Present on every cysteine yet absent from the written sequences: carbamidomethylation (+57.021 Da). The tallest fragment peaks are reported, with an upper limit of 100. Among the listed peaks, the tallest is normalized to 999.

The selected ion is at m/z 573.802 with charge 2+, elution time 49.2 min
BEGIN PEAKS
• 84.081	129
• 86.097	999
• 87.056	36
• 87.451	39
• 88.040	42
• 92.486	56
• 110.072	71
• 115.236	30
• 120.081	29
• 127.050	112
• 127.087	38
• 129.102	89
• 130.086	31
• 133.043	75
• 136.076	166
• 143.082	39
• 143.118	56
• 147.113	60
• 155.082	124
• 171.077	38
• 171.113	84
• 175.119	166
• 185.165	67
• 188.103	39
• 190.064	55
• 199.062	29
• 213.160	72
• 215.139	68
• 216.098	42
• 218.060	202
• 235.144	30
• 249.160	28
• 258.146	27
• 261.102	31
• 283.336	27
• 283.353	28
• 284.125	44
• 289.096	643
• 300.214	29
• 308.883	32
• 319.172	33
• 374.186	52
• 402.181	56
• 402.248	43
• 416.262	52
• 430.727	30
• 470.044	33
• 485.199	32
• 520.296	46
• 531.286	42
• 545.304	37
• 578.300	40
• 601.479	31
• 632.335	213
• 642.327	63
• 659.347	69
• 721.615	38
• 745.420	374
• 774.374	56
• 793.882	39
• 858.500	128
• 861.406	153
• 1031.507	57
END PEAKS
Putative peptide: CGAIITENIR
Est. probability: 0.99
Alternatives: none
Modified residues: only the fixed ones | Calculated monoisotopic mass: 1145.5863 Da | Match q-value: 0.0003 | Species: Dicentrarchus labrax | Measured neutral mass: 1145.589 Da
Explained peaks:
  86.097 imm(L/I)
  87.056 imm(N)
  133.043 a1
  175.119 y1
  190.064 a2
  215.139 internal IT
  218.060 b2
  261.102 a3
  289.096 b3
  374.186 a4
  402.181 b4
  402.248 y3
  531.286 y4
  632.335 y5
  745.420 y6
  858.500 y7

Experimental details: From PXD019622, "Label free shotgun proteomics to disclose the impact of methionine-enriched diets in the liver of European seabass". Source organism: Dicentrarchus labrax. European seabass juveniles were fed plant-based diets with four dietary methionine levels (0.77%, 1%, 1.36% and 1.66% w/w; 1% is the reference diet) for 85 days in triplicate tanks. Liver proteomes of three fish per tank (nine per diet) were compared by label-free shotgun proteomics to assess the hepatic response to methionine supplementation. Conditions of this sample: material: liver; time: 85 days of feeding. Cleavage enzyme: trypsin. Mass spectrometer used: Q Exactive.